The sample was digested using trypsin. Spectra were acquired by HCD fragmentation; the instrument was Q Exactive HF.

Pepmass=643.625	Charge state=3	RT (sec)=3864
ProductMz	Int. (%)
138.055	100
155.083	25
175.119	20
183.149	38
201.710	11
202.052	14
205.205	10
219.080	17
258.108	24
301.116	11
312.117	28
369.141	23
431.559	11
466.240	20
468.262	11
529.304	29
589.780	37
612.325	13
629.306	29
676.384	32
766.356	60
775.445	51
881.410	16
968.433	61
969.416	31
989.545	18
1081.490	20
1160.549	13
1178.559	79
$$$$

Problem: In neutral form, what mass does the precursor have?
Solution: Neutral mass: 1927.853 Da; formula: (m/z − 1.00728) × 3.

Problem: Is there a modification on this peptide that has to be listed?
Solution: Yes. Mods: oxidation on M2.

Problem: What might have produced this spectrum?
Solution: AM(+15.99)QEAGFPISDHYSGFR
Confidence: 99%
Other possibilities: none

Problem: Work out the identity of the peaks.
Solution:
  1178.559 y10
  968.433 y8
  766.356 y6
  589.780 y10 2+
  629.306 y5
  155.083 b2-CH4SO
  258.108 internal QE
  175.119 y1
  466.240 y4
  1081.490 y9
  219.080 b2
  1160.549 y10-H2O